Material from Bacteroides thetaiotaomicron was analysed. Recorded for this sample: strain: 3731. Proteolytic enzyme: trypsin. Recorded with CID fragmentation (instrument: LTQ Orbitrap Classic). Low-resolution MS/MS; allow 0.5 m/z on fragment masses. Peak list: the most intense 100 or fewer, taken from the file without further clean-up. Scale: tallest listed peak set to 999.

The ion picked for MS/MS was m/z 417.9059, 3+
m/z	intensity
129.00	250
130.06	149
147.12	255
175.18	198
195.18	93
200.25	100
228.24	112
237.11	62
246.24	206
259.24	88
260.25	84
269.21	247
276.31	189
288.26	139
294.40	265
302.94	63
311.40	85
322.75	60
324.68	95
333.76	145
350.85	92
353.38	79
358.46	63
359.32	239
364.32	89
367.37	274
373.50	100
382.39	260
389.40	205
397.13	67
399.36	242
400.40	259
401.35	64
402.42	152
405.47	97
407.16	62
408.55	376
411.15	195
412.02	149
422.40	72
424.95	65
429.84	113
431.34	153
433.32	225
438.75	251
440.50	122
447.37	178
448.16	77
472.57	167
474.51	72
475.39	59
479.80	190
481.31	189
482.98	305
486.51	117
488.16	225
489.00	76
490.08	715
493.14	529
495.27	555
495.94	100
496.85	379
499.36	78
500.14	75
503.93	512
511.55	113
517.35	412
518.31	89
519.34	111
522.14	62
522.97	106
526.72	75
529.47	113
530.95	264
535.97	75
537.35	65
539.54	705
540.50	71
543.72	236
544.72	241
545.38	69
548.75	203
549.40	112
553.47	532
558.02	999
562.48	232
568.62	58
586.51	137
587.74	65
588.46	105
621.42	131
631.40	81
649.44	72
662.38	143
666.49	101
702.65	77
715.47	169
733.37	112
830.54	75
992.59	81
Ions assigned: 147.12 [y1] | 195.18 [b2] | 228.24 [y2-H2O] | 246.24 [y2] | 269.21 [b5²⁺] | 333.76 [b6²⁺] | 353.38 [y9³⁺] | 358.46 [y6²⁺] | 359.32 [y3] | 422.40 [b4] | 447.37 [b8²⁺] | 472.57 [y4] | 479.80 [y8²⁺] | 503.93 [b9²⁺] | 529.47 [y9²⁺] | 537.35 [b5] | 553.47 [b10²⁺] | 558.02 [y10²⁺] | 586.51 [y5] | 666.49 [b6] | 715.47 [y6] | 830.54 [y7]
Candidates:
1. HGVKDENILVK - very high, 99%
PTMs: none | Chemical formula: C55H94N16O17 | Theoretical neutral mass: 1250.6983 Da | Share of listed intensity explained: 27% | Cleavages seen: 10 of 10 | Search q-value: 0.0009 | Protein: 6,7-dimethyl-8-ribityllumazine synthase (ribH, Q89ZW8) | Residues: 29-39 | Measured neutral mass: 1250.696 Da